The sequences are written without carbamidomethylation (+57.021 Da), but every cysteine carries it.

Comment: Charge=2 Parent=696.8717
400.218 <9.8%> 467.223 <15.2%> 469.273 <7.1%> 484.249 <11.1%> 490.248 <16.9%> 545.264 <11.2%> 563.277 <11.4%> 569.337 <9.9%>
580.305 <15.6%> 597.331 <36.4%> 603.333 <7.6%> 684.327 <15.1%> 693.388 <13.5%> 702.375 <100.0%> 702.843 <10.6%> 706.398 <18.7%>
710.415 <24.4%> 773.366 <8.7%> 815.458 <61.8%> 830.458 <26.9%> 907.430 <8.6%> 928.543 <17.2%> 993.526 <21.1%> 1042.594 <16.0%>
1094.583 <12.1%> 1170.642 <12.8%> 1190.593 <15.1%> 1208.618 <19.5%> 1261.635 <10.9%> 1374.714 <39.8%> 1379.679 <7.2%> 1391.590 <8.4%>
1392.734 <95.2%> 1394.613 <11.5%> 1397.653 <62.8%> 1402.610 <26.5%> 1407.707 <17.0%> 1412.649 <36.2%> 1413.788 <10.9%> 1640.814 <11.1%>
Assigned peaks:
m/z 490.248: y4
m/z 603.333: y5 +I
m/z 830.458: y7 +NL
m/z 993.526: y8 +Y
m/z 1094.583: y9 +T
m/z 1208.618: y10 +N
m/z 400.218: b4
m/z 563.277: b5 +Y
m/z 1190.593: y10-H2O
m/z 1261.635: y11-H2O
m/z 545.264: b5-H2O
m/z 1392.734: p
Interpretation: IANTYNLIEVDK 99%
Molecular formula: C62H101N15O21; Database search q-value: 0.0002; From protein: Kelch-like protein 9 (Klhl9, Q6ZPT1); Position in protein: 160-171; Organism: Mus musculus; Observed mass: 1391.729 Da; Order not shown by the fragments: I1-A2, N6-L7, E9-K12

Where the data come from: Source species: Mus musculus. Protein digestion was performed with trypsin. The mass spectrometer was timsTOF Pro 2. Fragments with a clear isotope pattern were recalculated as singly charged ions.